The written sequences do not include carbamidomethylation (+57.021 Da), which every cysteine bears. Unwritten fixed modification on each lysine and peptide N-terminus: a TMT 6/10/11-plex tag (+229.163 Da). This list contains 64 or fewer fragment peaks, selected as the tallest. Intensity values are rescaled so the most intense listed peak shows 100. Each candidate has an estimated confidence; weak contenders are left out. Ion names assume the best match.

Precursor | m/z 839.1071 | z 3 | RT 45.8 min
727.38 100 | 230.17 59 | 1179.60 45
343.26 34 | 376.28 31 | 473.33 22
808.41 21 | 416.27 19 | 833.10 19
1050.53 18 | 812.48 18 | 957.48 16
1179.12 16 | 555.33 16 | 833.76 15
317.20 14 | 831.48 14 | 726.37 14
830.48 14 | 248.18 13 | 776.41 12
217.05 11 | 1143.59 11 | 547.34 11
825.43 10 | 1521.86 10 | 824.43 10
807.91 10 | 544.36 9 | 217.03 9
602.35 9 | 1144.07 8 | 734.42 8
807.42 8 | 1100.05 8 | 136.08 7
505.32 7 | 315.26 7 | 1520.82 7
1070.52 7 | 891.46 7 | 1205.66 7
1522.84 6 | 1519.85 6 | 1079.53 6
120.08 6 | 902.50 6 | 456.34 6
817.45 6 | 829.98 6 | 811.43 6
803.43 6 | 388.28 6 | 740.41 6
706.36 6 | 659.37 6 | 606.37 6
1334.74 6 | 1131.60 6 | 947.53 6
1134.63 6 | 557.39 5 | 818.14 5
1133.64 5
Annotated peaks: none
Assignment: no confident match
Observed mass: 2514.299 Da

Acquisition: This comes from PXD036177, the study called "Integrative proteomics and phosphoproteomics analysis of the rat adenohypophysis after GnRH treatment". The sample originates from Rattus norvegicus. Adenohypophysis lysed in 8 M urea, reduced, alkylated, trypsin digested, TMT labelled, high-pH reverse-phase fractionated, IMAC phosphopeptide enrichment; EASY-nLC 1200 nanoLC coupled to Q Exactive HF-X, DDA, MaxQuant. Peptides were produced with trypsin as the protease. Precursors were fragmented using HCD.